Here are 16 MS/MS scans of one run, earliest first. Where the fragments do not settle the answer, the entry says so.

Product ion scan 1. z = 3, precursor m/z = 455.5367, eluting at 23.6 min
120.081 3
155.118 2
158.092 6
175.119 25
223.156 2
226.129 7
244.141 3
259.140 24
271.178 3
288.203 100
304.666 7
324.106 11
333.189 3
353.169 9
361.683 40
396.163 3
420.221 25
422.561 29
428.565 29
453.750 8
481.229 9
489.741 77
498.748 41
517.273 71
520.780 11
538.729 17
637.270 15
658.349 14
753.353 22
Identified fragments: {"y1-NH3": 158.09, "y1": 175.12, "y5^2": 259.14, "y3": 333.19, "internal-HGSN": 396.16, "y4": 420.22, "y5": 517.27, "b7-H3PO4": 637.27}
First choice: ATHGSNS(ph)LPSSAR
Estimated confidence: doubtful
Not ruled out: ATHGS(ph)NSLPSSAR - doubtful; AT(ph)HGSNSLPSSAR - doubtful
The doubt is over which residue is modified.
Protein: Disks large homolog 5 (DLG5, Q8TDM6)

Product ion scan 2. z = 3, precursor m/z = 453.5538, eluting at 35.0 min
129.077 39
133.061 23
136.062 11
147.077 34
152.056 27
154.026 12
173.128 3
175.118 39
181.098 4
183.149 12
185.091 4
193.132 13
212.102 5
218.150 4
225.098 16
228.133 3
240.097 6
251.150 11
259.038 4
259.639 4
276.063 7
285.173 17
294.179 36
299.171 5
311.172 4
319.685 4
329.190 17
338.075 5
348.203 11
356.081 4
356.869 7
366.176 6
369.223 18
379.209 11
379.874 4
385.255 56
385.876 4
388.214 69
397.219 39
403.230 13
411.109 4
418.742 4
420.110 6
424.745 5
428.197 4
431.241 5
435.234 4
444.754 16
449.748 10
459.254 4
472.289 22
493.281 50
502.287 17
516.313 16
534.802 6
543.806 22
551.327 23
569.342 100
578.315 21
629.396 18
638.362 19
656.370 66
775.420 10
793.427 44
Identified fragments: {"a2": 147.08, "y1": 175.12, "internal-SP": 185.09, "y3^2": 193.13, "internal-HS": 225.10, "y4-NH3^2": 228.13, "internal-LH": 251.15, "y5^2": 285.17, "y6-H2O^2": 319.69, "b3-H2O": 338.08, "internal-PLH": 348.20, "b3": 356.08, "y3": 385.26, "y7-H2O^2": 388.21, "y7^2": 397.22, "internal-PLHS": 435.23, "y8-H2O^2": 444.75, "y4": 472.29, "y9-H2O^2": 493.28, "y9^2": 502.29, "y10-H3PO4^2": 543.81, "y5-H2O": 551.33, "y5": 569.34, "y6-H2O": 638.36, "y6": 656.37, "y7-H2O": 775.42, "y7": 793.43}
First choice: SST(ph)PLHSPSPIR
Estimated confidence: fairly confident
Not ruled out: none
Formula: C55H92N17O21P; Calculated mass: 1357.6391 Da; Mass error: +0.3 ppm; Bond coverage: 7 of 11; Protein: BAG family molecular chaperone regulator 3 (BAG3, O95817)

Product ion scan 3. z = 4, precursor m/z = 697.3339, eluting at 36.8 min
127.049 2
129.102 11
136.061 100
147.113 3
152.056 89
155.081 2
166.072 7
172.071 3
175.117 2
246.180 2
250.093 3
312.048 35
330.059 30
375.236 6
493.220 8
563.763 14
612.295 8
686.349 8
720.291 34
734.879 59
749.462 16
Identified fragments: {"y1-H2O": 129.10, "y1": 147.11, "b2": 172.07, "y2": 246.18, "y7^2": 375.24, "y13^2": 686.35, "y14^2": 734.88, "y7": 749.46}
First choice: GNEEKPAS(ph)PSAAVPPGTDHDPHGLVVK
Estimated confidence: tentative
Not ruled out: GNEEKPASPS(ph)AAVPPGTDHDPHGLVVK - doubtful
The doubt is over which residue is modified.

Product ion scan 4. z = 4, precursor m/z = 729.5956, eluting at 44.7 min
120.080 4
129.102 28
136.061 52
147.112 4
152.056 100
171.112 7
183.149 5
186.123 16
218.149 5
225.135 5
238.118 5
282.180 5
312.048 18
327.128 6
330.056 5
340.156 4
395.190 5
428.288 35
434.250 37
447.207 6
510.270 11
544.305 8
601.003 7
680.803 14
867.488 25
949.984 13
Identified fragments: {"y1-H2O": 129.10, "y1": 147.11, "a2": 171.11, "y2": 218.15, "internal-PIA": 282.18, "internal-PND": 327.13, "internal-PAEP": 395.19, "y4": 428.29, "y8^2": 434.25, "y8": 867.49}
First choice: TPEKLDNT(ph)PASPPRS(ph)PAEPNDIPIAK
Estimated confidence: doubtful
Not ruled out: TPEKLDNT(ph)PAS(ph)PPRSPAEPNDIPIAK - doubtful; TPEKLDNTPAS(ph)PPRS(ph)PAEPNDIPIAK - doubtful; T(ph)PEKLDNTPAS(ph)PPRSPAEPNDIPIAK - doubtful
The doubt is over which residue is modified.

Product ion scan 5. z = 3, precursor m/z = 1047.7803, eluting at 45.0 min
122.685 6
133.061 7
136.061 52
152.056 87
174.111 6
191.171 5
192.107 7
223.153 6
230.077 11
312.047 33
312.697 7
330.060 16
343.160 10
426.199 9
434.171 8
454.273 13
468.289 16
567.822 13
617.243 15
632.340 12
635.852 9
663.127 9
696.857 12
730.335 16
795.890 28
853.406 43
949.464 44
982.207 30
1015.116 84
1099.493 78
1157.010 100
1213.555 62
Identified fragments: {"y5^2": 312.70, "y4": 468.29, "y11^2": 567.82, "b6": 617.24, "y12^2": 632.34, "y13^2": 696.86, "b7": 730.34, "y15-H3PO4^2": 795.89, "y16-H3PO4^2": 853.41, "precursor-H3PO4^3": 1015.12}
First choice: GMAYGHIDSYGADDS(ph)EEEGAGPVERPPVR
Estimated confidence: fairly confident
Not ruled out: none
Formula: C129H194N37O51PS; Calculated mass: 3140.3183 Da; Mass error: +0.3 ppm; Bond coverage: 7 of 28; Protein: E3 ubiquitin-protein ligase Praja-1 (PJA1, Q8NG27)

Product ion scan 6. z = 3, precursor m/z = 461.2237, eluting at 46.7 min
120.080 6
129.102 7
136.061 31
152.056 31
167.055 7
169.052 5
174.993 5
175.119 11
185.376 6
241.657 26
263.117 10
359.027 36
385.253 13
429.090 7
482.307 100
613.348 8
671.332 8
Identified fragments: {"y1": 175.12, "y4^2": 241.66, "y3": 385.25, "y4": 482.31, "y5": 613.35, "b7-H3PO4": 671.33}
First choice: KSDASS(ph)LMPPLR
Estimated confidence: doubtful
Not ruled out: KS(ph)DASSLMPPLR - doubtful; KSDAS(ph)SLMPPLR - doubtful
The doubt is over which residue is modified.
Protein: DENN domain-containing protein 5A (DENND5A, Q6IQ26)

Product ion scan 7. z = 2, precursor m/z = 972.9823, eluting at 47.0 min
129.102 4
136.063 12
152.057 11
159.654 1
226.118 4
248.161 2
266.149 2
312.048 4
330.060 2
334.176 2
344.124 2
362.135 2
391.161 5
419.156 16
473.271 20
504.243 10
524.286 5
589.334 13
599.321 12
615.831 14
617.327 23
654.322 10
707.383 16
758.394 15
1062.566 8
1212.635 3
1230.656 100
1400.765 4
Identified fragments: {"y1-H2O": 129.10, "internal-QP": 226.12, "y2": 248.16, "internal-YGL": 334.18, "y4": 473.27, "b5-H3PO4": 504.24, "internal-PAGGIQ": 524.29, "y12^2": 615.83, "b6-H3PO4": 617.33, "y6": 707.38, "y10": 1062.57, "y12-H2O": 1212.64, "y12": 1230.66, "y14": 1400.77}
First choice: IS(ph)TYGLPAGGIQPHPQTK
Estimated confidence: tentative
Not ruled out: IST(ph)YGLPAGGIQPHPQTK - doubtful
The doubt is over which residue is modified.
Protein: CD2-associated protein (CD2AP, Q9Y5K6)

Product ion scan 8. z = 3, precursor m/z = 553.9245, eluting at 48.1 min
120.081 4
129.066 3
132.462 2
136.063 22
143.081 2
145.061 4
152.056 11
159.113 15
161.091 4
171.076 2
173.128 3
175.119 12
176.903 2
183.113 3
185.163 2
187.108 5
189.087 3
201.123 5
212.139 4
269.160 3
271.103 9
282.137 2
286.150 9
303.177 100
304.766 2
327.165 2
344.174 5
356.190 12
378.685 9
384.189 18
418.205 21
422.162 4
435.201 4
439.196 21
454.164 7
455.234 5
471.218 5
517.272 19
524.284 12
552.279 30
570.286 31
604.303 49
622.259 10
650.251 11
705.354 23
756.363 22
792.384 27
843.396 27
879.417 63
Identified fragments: {"b2": 145.06, "internal-SV-CO": 159.11, "internal-ST-CO": 161.09, "internal-ST-H2O": 171.08, "internal-IS-CO": 173.13, "y1": 175.12, "internal-IS-H2O": 183.11, "internal-SV": 187.11, "internal-ST": 189.09, "internal-IS": 201.12, "b4-H3PO4": 271.10, "y2-NH3": 286.15, "y2": 303.18, "y6-H2O^2": 344.17, "b5-H3PO4": 384.19, "y3": 418.21, "b6-H3PO4": 471.22, "y4": 517.27, "b7-H3PO4": 570.29, "y5": 604.30, "b7-H2O": 650.25, "y6": 705.35, "y7": 792.38, "y8": 879.42}
First choice: SGS(ph)GISVISSTSVDQR
Estimated confidence: leaning
Not ruled out: SGSGIS(ph)VISSTSVDQR - doubtful; S(ph)GSGISVISSTSVDQR - doubtful
The doubt is over which residue is modified.
Protein: Intersectin-1 (ITSN1, Q15811)

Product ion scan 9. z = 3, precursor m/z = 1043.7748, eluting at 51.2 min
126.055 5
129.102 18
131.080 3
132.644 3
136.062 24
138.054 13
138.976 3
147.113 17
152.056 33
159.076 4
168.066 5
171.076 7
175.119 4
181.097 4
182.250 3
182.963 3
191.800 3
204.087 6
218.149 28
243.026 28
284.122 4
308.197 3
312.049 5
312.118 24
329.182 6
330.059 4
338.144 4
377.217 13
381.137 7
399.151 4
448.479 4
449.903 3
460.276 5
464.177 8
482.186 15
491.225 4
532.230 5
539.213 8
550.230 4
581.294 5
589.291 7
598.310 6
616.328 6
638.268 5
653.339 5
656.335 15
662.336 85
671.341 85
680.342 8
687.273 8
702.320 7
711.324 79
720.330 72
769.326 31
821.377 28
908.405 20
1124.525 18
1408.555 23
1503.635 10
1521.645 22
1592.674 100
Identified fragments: {"y1-H2O": 129.10, "y1": 147.11, "y2": 218.15, "a3": 284.12, "internal-PPL": 308.20, "b3": 312.12, "y3-H2O": 329.18, "b4-H2O": 381.14, "b4": 399.15, "y4": 460.28, "b5-H2O": 482.19, "y9^2": 532.23, "b6-H2O": 539.21, "y6-H3PO4": 616.33, "internal-PPLS(ph)PD": 687.27, "y13-H3PO4^2": 720.33, "y13^2": 769.33, "b14": 1408.56, "b15-H2O": 1503.64, "b15": 1521.65, "b16": 1592.67}
First choice: (pyro)-QEASTGQSPEDHASLAPPLS(ph)PDHSS(ph)LEAK
Estimated confidence: tentative
Not ruled out: (pyro)-QEASTGQSPEDHASLAPPLS(ph)PDHS(ph)SLEAK - tentative
The doubt is over which residue is modified.
Protein: Nestin (NES, P48681)

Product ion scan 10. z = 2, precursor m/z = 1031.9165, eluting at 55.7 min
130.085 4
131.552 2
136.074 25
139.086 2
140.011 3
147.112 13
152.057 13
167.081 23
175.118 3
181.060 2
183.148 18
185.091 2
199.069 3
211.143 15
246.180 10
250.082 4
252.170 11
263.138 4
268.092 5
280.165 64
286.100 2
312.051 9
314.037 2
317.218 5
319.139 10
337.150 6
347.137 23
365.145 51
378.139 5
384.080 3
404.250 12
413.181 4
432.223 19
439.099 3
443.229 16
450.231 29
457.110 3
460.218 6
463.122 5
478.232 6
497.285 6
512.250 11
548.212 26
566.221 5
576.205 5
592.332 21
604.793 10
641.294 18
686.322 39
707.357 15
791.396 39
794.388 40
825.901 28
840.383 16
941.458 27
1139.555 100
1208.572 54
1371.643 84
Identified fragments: {"y1-NH3": 130.09, "Imm-Y": 136.07, "y1": 147.11, "internal-PL-CO": 183.15, "b2-H2O": 199.07, "internal-PL": 211.14, "y2": 246.18, "b3-H3PO4": 286.10, "y3": 317.22, "internal-S(ph)PL": 378.14, "b3": 384.08, "y4": 404.25, "b4-H2O": 463.12, "b5-H2O": 576.21, "y6": 592.33, "y12-H3PO4^2": 604.79, "y13-H3PO4^2": 686.32, "y7": 707.36, "y15-H3PO4^2": 791.40, "y8": 794.39, "y15^2": 840.38, "y9": 941.46, "y11": 1139.56, "y12-H3PO4": 1208.57, "y13-H3PO4": 1371.64}
First choice: ESS(ph)PLYS(ph)PTFSDSTSAVK
Estimated confidence: tentative
Not ruled out: ES(ph)SPLYS(ph)PTFSDSTSAVK - tentative
The doubt is over which residue is modified.
Protein: Microtubule-associated protein 1B (MAP1B, P46821)

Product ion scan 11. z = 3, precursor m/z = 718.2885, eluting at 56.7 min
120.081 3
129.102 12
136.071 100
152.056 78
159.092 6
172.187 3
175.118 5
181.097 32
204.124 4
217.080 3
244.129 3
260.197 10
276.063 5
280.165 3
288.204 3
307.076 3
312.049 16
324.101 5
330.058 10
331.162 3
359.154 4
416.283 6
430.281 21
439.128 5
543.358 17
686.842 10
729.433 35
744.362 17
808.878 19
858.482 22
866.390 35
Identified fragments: {"Imm-W": 159.09, "y1": 175.12, "internal-DK": 244.13, "internal-C(cam)D": 276.06, "y2": 288.20, "b2": 324.10, "internal-SDK": 331.16, "y4": 430.28, "b3": 439.13, "y5": 543.36, "y12-H3PO4^2": 686.84, "y6": 729.43, "y13-H3PO4^2": 744.36, "y14-H3PO4^2": 808.88, "y7": 858.48, "y15-H3PO4^2": 866.39}
First choice: YC(cam)DEDS(ph)DSDKEWIAALR
Estimated confidence: leaning
Not ruled out: YC(cam)DEDSDS(ph)DKEWIAALR - doubtful
The doubt is over which residue is modified.
Protein: E3 ubiquitin-protein ligase Praja-1 (PJA1, Q8NG27)

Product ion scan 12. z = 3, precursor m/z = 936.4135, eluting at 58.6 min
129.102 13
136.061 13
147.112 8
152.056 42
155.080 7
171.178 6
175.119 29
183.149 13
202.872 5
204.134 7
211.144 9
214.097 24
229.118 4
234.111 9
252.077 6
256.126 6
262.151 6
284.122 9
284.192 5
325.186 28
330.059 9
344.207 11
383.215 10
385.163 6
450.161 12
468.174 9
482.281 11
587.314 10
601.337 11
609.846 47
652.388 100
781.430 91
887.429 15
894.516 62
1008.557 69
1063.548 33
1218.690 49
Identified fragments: {"y1": 175.12, "internal-PL-CO": 183.15, "internal-PL": 211.14, "b3-H2O": 284.12, "internal-PLN": 325.19, "y3": 383.22, "y4": 482.28, "y11-NH3^2": 601.34, "y11^2": 609.85, "y6": 652.39, "y7": 781.43, "y8": 894.52, "y9": 1008.56, "y19-H3PO4^2": 1063.55, "y11": 1218.69}
First choice: EATS(ph)DPSRT(ph)PEEEPLNLEGLVAHR
Estimated confidence: doubtful
Not ruled out: EAT(ph)SDPSRT(ph)PEEEPLNLEGLVAHR - doubtful; EATS(ph)DPS(ph)RTPEEEPLNLEGLVAHR - doubtful; EAT(ph)SDPS(ph)RTPEEEPLNLEGLVAHR - doubtful
The doubt is over which residue is modified.
Protein: Tensin-1 (TNS1, Q9HBL0)

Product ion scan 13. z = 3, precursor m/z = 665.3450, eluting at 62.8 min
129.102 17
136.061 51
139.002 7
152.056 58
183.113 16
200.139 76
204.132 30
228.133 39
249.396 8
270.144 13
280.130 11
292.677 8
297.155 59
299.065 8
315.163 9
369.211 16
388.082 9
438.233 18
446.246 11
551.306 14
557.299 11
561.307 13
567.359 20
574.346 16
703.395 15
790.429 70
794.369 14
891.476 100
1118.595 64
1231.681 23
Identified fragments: {"y1-H2O": 129.10, "a2": 200.14, "y2": 204.13, "b2": 228.13, "internal-PTA": 270.14, "b3-H3PO4": 297.16, "y3-H2O": 315.16, "internal-PTAV": 369.21, "y8^2": 446.25, "y5": 574.35, "y6": 703.40, "y7": 790.43, "y8": 891.48, "y10": 1118.60, "y11": 1231.68}
First choice: NLS(ph)PTAVINITSEKLEGK
Estimated confidence: fairly confident
Not ruled out: none
Formula: C83H145N22O32P; Calculated mass: 1993.0133 Da; Mass error: -0.1 ppm; Bond coverage: 8 of 17; Protein: Amyloid beta precursor protein binding family B member 2 (APBB2, Q92870)

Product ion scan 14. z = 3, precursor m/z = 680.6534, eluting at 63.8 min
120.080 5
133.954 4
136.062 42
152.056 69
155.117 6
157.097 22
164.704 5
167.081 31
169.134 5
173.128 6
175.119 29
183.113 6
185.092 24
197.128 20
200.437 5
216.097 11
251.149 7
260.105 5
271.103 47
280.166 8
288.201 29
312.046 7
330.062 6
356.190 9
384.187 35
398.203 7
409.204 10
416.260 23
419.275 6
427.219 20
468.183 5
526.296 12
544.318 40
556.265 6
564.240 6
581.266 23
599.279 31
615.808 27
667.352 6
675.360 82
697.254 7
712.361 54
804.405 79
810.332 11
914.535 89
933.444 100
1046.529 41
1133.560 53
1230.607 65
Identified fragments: {"internal-PS-CO": 157.10, "internal-PS-H2O": 167.08, "y1": 175.12, "internal-PS": 185.09, "internal-SQ": 216.10, "internal-MQ": 260.11, "b3-H3PO4": 271.10, "y2": 288.20, "b4-H3PO4": 384.19, "y3": 416.26, "internal-PSLE": 427.22, "y4": 544.32, "b6-H3PO4": 599.28, "y10^2": 615.81, "y5": 675.36, "b6": 697.25, "b7-H3PO4": 712.36, "y6": 804.41, "b7": 810.33, "y7": 933.44, "y8": 1046.53, "y9": 1133.56, "y10": 1230.61}
First choice: S(ph)NSISQIPSLEEMQQLR
Estimated confidence: leaning
Not ruled out: SNS(ph)ISQIPSLEEMQQLR - doubtful
The doubt is over which residue is modified.
Protein: TGF-beta-activated kinase 1 and MAP3K7-binding protein 2 (TAB2, Q9NYJ8)

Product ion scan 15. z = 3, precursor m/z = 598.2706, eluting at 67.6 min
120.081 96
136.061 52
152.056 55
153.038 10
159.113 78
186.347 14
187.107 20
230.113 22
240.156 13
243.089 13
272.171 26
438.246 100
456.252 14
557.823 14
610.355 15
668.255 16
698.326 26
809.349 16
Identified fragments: {"Imm-F": 120.08, "a2": 159.11, "b2": 187.11, "y2": 272.17, "y4-H3PO4": 438.25, "y6-H3PO4": 698.33}
First choice: SVFTSSLFQMEPS(ph)PR
Estimated confidence: fairly confident
Not ruled out: none
Formula: C76H118N19O27PS; Calculated mass: 1791.7903 Da; Mass error: -0.2 ppm; Bond coverage: 2 of 14; Protein: Rho GTPase-activating protein 31 (ARHGAP31, Q2M1Z3)

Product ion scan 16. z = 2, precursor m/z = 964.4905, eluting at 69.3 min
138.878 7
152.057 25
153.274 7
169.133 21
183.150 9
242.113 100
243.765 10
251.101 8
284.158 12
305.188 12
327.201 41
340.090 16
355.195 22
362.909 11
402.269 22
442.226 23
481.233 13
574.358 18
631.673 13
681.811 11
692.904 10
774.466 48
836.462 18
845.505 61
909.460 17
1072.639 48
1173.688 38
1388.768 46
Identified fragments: {"b3-H3PO4": 242.11, "internal-AALA": 327.20, "b3": 340.09, "b4-H3PO4": 355.20, "y4": 402.27, "b5-H3PO4": 442.23, "y6": 574.36, "y8": 774.47, "y18-H3PO4^2": 836.46, "y9": 845.51, "y11": 1072.64, "y12": 1173.69, "y15": 1388.77}
First choice: SAT(ph)LSGSATNLASLTAALAK
Estimated confidence: leaning
Not ruled out: S(ph)ATLSGSATNLASLTAALAK - doubtful
The doubt is over which residue is modified.
Protein: Kinesin-like protein KIF13B (KIF13B, Q9NQT8)

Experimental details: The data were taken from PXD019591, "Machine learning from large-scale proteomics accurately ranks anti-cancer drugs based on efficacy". In terms of species, the sample is from Homo sapiens. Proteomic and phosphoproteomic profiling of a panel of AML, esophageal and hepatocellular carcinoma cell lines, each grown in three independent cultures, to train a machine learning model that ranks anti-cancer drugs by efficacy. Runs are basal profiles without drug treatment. The sample: material: cancer cell line. Proteins were digested with trypsin. The mass spectrometer was Q Exactive Plus.